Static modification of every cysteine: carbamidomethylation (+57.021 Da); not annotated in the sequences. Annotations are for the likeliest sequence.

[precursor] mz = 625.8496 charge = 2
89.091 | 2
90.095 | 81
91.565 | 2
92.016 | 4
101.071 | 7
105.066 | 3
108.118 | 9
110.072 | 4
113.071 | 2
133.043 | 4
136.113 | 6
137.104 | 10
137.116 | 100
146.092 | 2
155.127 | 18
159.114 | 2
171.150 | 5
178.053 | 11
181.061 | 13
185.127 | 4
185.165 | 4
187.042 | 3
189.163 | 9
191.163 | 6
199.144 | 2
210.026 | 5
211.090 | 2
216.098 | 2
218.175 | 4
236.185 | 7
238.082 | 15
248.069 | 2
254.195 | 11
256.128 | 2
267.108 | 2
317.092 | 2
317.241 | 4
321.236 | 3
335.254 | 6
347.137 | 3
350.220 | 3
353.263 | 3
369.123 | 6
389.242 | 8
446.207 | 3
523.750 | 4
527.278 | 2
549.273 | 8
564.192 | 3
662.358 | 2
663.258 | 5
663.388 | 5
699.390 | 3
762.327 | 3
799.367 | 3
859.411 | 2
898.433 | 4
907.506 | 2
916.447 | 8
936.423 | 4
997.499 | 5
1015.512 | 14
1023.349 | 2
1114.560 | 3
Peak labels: 133.04 = Imm-C(cam), 137.12 = y1-H2O, 155.13 = y1, 218.18 = b2-H2O, 236.19 = b2, 254.20 = y2, 317.24 = b3-H2O, 335.25 = b3, 347.14 = int(SCV), 353.26 = y3, 446.21 = int(SCVV), 549.27 = y10-NH3²⁺, 699.39 = y6, 799.37 = b7, 898.43 = b8, 916.45 = y8, 997.50 = b9, 1015.51 = y9
Ranked matches:
* K[+8.0142]VVGCSCVVVK[+8.0142] (high)
Mods: a heavy SILAC label on K1 and a heavy SILAC label on K11
Molecular formula: C40[13C]12H95N11[15N]4O15S2
Precursor error: -0.9 ppm
Matched intensity: 42%
Cleavages seen: 7 of 10
Species: Homo sapiens
Observed mass: 1249.685 Da

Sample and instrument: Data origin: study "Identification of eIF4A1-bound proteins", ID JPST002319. This sample is of Homo sapiens origin. SILAC labelling (light naive, heavy SBP-eIF4A1); streptavidin pulldown from lysates; pulldowns pooled; LC-MS/MS on Q Exactive. Conditions of this sample: strain: HEK293; material: cells; extract: streptavidin pulldown; silac mix: light naive cells vs heavy SBP-tagged eIF4A1-expressing cells. Digested with trypsin. The data come from Q Exactive.